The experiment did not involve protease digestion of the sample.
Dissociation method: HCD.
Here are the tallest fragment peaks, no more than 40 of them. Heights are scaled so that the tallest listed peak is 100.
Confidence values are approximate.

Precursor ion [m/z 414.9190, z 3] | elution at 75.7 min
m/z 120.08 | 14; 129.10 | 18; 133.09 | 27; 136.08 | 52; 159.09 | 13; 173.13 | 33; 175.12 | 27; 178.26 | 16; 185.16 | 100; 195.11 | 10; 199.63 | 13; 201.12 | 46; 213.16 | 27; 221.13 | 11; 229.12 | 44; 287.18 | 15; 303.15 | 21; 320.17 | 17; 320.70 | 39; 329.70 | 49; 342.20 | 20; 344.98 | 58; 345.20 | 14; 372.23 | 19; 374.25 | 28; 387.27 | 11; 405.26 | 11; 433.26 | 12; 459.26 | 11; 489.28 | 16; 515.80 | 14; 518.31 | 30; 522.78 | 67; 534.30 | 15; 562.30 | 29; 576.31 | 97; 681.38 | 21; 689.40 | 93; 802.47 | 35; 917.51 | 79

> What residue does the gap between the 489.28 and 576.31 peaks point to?
Gap of 87.03 observed, consistent with residue mass 87.03 for serine (S).

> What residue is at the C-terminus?
R (arginine).

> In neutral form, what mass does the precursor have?
The expression (m/z − 1.00728) × 3 evaluates to 1241.735 Da.

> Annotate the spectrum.
175.12 (y1 +R), 374.25 (y3 +AK), 489.28 (y4 +D), 576.31 (y5 +S), 689.40 (y6 +L), 345.20 (y6^2+), 802.47 (y7 +I), 917.51 (y8 +D), 459.26 (y8^2+), 515.80 (y9^2+ +I), 213.16 (b2 +LV), 185.16 (a2), 173.13 (internal-LS-28), 201.12 (internal-LS), 229.12 (internal-ID), 342.20 (internal-IDI)

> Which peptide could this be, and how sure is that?
LVIDILSDAKR (99%)
Likely co-fragmented peptide: YRLEYMRVL, 3+, precursor 414.89. Ions: 320.17 (b2), 387.27 (y3), 433.26 (b3), 518.31 (y4), 562.30 (b4), 681.38 (y5)